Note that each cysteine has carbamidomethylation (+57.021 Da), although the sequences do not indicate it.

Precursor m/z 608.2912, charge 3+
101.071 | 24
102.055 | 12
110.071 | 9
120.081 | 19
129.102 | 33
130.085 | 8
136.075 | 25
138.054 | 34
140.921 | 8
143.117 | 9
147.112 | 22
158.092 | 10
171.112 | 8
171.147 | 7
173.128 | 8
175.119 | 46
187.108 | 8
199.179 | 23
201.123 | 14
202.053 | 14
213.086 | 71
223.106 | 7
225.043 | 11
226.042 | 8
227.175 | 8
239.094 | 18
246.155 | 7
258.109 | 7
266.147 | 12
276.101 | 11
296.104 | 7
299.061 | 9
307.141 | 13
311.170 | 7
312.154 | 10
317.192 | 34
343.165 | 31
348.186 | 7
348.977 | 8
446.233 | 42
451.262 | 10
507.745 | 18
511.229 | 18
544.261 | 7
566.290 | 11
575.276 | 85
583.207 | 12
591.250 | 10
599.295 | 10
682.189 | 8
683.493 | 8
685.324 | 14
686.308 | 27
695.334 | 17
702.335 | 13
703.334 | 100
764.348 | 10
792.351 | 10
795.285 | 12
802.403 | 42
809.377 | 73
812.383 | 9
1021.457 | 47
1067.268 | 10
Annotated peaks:
y1+ +R 175.119
y2+ +A 246.155
y3+ +A 317.192
y4+ +E 446.233
y5+ +E 575.276
y6+ +Q 703.334
y7+ +V 802.403
y9++ +PD 507.745
b2+ +LL 227.175
b4+ +SH 451.262
b5+ +D 566.290
b6+ +E 695.334
b7+ +N 809.377
b9+ +PD 1021.457
b9++ 511.229
y1-NH3+ 158.092
y6-H2O+ 685.324
y6-NH3+ 686.308
y6-H2O++ 343.165
b7-NH3+ 792.351
a2+ 199.179
int LS-CO 173.128
int LS 201.123
int PD 213.086
int QE 258.109
int PDV 312.154
immonium Q 101.071
immonium E 102.055
immonium H 110.071
Ranking: {"LLSHDENPDVQEEAAR": "99%"}
PTMs: none
Molecular formula: C75H119N23O30
Precursor error: +1.3 ppm
Measured neutral mass: 1821.852 Da
Order taken from the database: S3-H4, P8-D9

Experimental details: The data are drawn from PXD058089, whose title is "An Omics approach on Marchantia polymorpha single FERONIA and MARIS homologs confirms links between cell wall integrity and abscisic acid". The sample under study is from Marchantia polymorpha. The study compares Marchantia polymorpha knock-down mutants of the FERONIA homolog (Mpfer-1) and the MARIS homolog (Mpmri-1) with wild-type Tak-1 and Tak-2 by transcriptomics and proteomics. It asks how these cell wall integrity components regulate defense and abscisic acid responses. Sample conditions: run type: fraction series; material: thallus with rhizoids; pooled conditions: Tak-1, Tak-2, Mpfer-1, Mpmri-1; extract: strong cation exchange fractionation; fraction: SCX fraction 7. Cleaved with trypsin. The instrument in this experiment was Q Exactive Plus; ions were fragmented by HCD.